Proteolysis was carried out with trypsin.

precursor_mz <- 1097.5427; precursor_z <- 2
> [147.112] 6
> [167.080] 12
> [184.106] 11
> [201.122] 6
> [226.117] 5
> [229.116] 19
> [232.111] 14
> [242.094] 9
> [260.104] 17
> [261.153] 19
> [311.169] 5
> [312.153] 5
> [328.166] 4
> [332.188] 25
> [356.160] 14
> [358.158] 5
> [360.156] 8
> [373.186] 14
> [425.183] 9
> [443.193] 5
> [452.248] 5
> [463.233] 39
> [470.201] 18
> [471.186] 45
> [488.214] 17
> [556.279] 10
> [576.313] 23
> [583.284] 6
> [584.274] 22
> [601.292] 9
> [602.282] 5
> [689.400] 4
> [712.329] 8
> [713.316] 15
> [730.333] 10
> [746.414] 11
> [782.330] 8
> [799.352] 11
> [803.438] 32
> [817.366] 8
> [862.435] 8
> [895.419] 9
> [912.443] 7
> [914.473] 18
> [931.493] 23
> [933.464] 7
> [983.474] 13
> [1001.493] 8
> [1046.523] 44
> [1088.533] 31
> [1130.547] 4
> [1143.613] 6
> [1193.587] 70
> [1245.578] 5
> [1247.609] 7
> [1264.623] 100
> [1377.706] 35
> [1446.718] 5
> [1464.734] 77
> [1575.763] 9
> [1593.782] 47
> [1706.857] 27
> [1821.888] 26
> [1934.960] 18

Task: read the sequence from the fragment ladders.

Since the precursor at m/z 1097.5427 has charge 2+, its neutral mass is 2193.071 Da.

From the C-terminus, the y series, with water plus one proton (19.018) as its origin:
y1 147.112: +128.094 = K
y2 261.153: +114.041 = N
y3 332.188: +71.035 = A
y4 463.233: +131.045 = M
y5 576.313: +113.080 = L/I
y6 689.400: +113.087 = L/I
y7 746.414: +57.014 = G
y8 803.438: +57.024 = G
y9 931.493: +128.055 = Q
y10 1046.523: +115.030 = D
y11 1193.587: +147.064 = F
y12 1264.623: +71.036 = A
y13 1377.706: +113.083 = L/I
y14 1464.734: +87.028 = S
y15 1593.782: +129.048 = E
y16 1706.857: +113.075 = L/I
y17 1821.888: +115.031 = D
y18 1934.960: +113.072 = L/I
Whole peptide (MH+) minus the last y ion: 259.12 = a mass that would fit C + R, or K + M, or M + Q

b ions read from the N-terminal end; the starting point is a proton (1.007):
b2 260.104: +259.097 = a mass that would fit C + R, or M + Q
b3 373.186: +113.082 = L/I
b4 488.214: +115.028 = D
b5 601.292: +113.078 = L/I
b6 730.333: +129.041 = E
b7 817.366: +87.033 = S
b9 1001.493: +184.127 = a mass that would fit A + L/I

These steps get as far as {259.097}LDLESLAFDQGGLLMANK, leaving the gaps open. Any L could be I.

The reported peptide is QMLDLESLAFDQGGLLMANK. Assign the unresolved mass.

QM weighs 259.099, for the gap of 259.097.
The whole peptide comes to 2193.081 Da, against 2193.071 measured.

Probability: 99%
Matched peaks: 147.112 (y1); 261.153 (y2); 332.188 (y3); 463.233 (y4); 576.313 (y5); 689.400 (y6); 746.414 (y7); 803.438 (y8); 931.493 (y9); 1046.523 (y10); 1193.587 (y11); 1264.623 (y12); 1377.706 (y13); 1464.734 (y14); 1593.782 (y15); 1706.857 (y16); 1821.888 (y17); 1934.960 (y18); 260.104 (b2); 373.186 (b3); 488.214 (b4); 601.292 (b5); 730.333 (b6); 817.366 (b7); 1001.493 (b9); 914.473 (y9-17); 1247.609 (y12-17); 1446.718 (y14-18); 1575.763 (y15-18); 242.094 (b2-18); 356.160 (b3-17); 470.201 (b4-18); 471.186 (b4-17); 583.284 (b5-18); 584.274 (b5-17); 712.329 (b6-18); 713.316 (b6-17); 799.352 (b7-18); 912.443 (b8-18); 983.474 (b9-18); 1130.547 (b10-18); 1245.578 (b11-18); 232.111 (a2); 1088.533 (prec-18(2+)); 201.122 (SL internal); 229.116 (LD internal); 358.158 (DLE internal); 360.156 (MLD internal)